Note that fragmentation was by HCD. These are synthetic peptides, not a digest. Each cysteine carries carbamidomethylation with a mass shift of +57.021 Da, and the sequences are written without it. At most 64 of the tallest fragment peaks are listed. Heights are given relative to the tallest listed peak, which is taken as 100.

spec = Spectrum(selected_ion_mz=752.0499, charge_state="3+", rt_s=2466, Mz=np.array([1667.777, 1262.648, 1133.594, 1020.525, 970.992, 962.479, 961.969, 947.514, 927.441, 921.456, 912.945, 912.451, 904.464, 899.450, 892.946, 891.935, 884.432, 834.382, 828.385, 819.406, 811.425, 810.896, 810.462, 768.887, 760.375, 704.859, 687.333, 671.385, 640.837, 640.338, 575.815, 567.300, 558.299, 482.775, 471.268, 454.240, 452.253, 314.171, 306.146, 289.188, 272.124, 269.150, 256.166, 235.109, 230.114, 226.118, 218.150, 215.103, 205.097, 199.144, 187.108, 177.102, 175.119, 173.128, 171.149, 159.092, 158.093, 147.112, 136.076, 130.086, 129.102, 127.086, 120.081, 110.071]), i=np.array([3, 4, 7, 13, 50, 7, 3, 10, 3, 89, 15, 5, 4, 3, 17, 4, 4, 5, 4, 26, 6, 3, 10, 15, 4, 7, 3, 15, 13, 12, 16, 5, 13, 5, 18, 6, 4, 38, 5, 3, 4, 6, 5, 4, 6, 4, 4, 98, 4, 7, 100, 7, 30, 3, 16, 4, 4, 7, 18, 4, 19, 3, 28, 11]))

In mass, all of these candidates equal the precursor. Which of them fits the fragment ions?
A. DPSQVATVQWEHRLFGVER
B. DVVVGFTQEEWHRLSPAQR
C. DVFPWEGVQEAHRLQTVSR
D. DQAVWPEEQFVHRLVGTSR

Answer: B, DVVVGFTQEEWHRLSPAQR.

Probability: 0.99
Labelled peaks: 110.071: imm H, 120.081: imm F, 158.093: y1-NH3, 159.092: imm W, 171.149: internal VV-CO, 175.119: y1, 177.102: internal GF-CO, 187.108: a2, 199.144: internal VV, 205.097: internal GF, 215.103: b2, 230.114: internal TQ, 256.166: internal VVG, 306.146: internal GFT, 314.171: b3, 452.253: b5-H2O, 454.240: y4-NH3, 471.268: y4, 482.775: y8++, 558.299: y5, 567.300: y9-NH3++, 575.815: y9++, 640.338: y10++, 640.837: y10++ isotope, 671.385: y6, 704.859: y11++, 760.375: y12-NH3++, 768.887: y12++, 810.462: y7-NH3, 810.896: y13-NH3++, 819.406: y13++, 884.432: y14-NH3++, 892.946: y14++, 912.451: y15-H2O++, 912.945: y15-NH3++, 921.456: y15++, 947.514: y8-NH3, 962.479: y16-NH3++, 970.992: y16++, 1020.525: y17++, 1133.594: y9-NH3, 1262.648: y10-NH3